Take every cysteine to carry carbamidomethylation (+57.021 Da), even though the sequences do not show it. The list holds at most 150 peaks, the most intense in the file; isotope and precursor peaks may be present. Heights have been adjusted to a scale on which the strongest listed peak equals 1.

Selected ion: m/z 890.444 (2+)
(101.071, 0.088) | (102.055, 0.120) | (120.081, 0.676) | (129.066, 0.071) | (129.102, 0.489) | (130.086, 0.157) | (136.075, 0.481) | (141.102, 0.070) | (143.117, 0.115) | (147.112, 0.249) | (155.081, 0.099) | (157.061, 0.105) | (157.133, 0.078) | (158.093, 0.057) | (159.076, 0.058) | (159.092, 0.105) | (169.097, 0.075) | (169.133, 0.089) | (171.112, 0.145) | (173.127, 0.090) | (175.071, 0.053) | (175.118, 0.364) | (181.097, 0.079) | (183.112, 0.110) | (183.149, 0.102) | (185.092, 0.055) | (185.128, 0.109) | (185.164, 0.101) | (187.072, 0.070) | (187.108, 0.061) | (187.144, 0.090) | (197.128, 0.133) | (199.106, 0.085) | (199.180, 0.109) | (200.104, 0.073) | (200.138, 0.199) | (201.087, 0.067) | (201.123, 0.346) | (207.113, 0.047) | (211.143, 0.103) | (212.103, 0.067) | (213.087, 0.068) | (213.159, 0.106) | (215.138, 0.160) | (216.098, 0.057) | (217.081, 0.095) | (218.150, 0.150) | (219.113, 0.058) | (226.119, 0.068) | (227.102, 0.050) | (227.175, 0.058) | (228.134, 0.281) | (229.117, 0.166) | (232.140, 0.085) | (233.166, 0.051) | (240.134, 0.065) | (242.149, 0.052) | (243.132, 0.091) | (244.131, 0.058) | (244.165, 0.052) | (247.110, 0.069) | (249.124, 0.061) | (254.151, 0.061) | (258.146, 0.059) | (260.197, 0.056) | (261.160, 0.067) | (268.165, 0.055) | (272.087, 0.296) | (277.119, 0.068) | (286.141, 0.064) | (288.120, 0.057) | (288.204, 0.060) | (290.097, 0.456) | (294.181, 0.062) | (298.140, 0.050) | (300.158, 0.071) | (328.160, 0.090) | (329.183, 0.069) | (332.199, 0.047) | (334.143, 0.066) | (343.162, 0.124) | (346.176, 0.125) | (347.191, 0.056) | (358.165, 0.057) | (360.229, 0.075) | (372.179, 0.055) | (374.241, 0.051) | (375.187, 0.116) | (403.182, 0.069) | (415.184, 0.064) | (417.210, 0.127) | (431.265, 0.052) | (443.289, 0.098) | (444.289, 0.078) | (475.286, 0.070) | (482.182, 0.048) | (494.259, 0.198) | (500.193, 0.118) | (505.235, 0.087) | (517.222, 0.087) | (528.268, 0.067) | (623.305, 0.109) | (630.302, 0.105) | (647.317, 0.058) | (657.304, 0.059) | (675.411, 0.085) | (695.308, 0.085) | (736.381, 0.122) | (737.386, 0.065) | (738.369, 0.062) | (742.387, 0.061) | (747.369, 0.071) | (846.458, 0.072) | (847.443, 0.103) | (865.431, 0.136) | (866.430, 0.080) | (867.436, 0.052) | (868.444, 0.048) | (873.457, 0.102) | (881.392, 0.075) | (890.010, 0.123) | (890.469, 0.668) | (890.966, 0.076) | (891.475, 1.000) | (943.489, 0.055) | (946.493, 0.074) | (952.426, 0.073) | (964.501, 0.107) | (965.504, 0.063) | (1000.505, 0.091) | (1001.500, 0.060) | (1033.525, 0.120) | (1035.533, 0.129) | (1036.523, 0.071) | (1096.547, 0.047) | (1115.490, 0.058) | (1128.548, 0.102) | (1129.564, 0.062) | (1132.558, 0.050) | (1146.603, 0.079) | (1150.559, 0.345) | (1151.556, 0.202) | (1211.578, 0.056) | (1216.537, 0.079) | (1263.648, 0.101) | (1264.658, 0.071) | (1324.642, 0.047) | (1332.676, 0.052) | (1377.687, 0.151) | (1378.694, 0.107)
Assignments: 147.112 y1 | 218.150 y2 | 347.191 y3 | 494.259 y4 | 623.305 y5 | 736.381 y6 | 865.431 y7 | 964.501 y8 | 1035.533 y9 | 1150.559 y10 | 1263.648 y11 | 1377.687 y12 | 175.071 b2 | 290.097 b3 | 403.182 b4 | 517.222 b5 | 630.302 b6 | 129.102 y1-H2O | 130.086 y1-NH3 | 200.138 y2-H2O | 201.123 y2-NH3 | 329.183 y3-H2O | 946.493 y8-H2O | 1132.558 y10-H2O | 157.061 b2-H2O | 272.087 b3-H2O | 500.193 b5-NH3 | 375.187 a4 | 286.141 int. DAV | 343.162 int. DIN | 415.184 int. DAVE | 102.055 imm(E) | 120.081 imm(F) | 737.386 y6 13C | 866.430 y7 13C | 867.436 y7 13C2 | 868.444 y7 13C3 | 965.504 y8 13C | 1151.556 y10 13C | 1264.658 y11 13C | 1378.694 y12 13C
Match: SSDINIDAVELEFEAK
Conf.: very high
Mods: none
Molecular formula: C77H122N18O30
Calculated mass: 1778.8574 Da
Share of listed intensity explained: 37%
Bonds covered: 14 of 15
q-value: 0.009
Measured neutral mass: 1778.873 Da

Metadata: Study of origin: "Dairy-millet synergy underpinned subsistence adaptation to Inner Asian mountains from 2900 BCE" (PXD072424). The protein sample was treated with trypsin for digestion. Instrument of acquisition: Q Exactive HF.